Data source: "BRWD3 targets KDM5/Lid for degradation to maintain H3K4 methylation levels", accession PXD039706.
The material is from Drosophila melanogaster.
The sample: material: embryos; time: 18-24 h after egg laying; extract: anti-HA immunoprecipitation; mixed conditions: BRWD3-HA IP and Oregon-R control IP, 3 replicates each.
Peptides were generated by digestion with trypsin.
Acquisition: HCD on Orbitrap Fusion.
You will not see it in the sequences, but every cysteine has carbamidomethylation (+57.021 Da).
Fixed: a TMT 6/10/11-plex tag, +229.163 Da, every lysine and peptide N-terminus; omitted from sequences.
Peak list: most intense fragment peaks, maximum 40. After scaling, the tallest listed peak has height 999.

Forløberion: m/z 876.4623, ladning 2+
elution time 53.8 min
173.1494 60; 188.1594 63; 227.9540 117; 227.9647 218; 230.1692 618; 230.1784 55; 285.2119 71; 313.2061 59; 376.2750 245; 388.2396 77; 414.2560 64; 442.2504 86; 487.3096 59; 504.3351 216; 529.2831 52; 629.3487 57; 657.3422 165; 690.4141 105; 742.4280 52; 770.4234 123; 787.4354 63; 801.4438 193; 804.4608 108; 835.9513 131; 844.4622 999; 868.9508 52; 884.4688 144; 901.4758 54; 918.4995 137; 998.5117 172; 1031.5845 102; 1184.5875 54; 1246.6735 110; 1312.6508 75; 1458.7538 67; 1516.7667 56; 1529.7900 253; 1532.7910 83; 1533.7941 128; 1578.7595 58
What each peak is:
376.2750	y1 +K
504.3351	y2 +Q
690.4141	y3 +W
804.4608	y4 +N
918.4995	y5 +N
1031.5845	y6 +L
1246.6735	y8 +SQ
487.3096	y2-NH3
787.4354	y4-NH3
901.4758	y5-NH3
442.2504	b2-CH4SO
529.2831	b3-CH4SO
657.3422	b4-CH4SO
770.4234	b5-CH4SO
884.4688	b6-CH4SO
998.5117	b7-CH4SO
1184.5875	b8-CH4SO
1312.6508	b9-CH4SO
844.4622	precursor-CH4SO++
230.1692	cleaved tag
Peptide: M(+15.99)ESQLNNWQK (99%)
PTMs: oxidation on M1
Formula: C70[13C]8H124N18[15N]2O23S
Calculated monoisotopic mass: 1750.9078 Da
Precursor error: +1.3 ppm
Intensity explained: 66%
Backbone bonds with an ion: 7 of 9
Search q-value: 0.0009
Protein match: Tiggrin (Tig, Q9VMD9)
Location: 849-858
Residues whose order the peaks leave open: M1-E2, S3-Q4